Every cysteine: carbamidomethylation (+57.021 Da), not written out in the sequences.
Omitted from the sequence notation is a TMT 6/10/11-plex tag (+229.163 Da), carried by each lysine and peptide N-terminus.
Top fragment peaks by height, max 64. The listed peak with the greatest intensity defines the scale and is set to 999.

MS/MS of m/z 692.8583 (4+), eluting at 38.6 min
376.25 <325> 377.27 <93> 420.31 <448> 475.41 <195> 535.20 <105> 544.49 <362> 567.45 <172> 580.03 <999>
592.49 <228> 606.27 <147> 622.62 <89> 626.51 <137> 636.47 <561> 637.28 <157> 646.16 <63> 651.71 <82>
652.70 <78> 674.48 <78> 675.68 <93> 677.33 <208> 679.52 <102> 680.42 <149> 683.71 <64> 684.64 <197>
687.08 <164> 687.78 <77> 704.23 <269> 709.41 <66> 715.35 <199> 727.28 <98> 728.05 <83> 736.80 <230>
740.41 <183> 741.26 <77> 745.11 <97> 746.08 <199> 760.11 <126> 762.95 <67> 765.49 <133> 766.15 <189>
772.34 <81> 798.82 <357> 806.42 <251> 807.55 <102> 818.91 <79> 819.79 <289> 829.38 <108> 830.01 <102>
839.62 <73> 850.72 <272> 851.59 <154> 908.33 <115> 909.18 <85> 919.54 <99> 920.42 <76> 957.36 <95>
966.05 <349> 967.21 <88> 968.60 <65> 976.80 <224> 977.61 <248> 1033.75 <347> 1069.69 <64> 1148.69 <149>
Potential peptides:
1) VIAINVDDPDAANYNDINDVK plus a sodium ion in place of a proton (+21.982 Da), site not determined (prob. 0.40)
2) another sequence or form (prob. 0.60)
Marked peaks: 376.25 = y1+; 377.27 = y1+ isotope; 420.31 = b6++; 475.41 = y2+; 626.51 = b4+; 704.23 = y4+; 740.41 = b5+; 741.26 = b5+ isotope; 839.62 = b6+; 850.72 = y13++ or b14++; 908.33 = y14++ or b15++; 976.80 = b16++; 1069.69 = b8+; 1148.69 = b9-H2O+

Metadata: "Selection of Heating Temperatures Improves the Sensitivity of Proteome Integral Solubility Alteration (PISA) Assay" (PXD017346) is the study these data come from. The sample derives from Homo sapiens. Sample details: material: cell line lysate. Peptides were produced with trypsin as the protease. The peptide ions were fragmented by CID; the mass spectrometer was Orbitrap Fusion. Fragment m/z values are accurate only to about 0.5.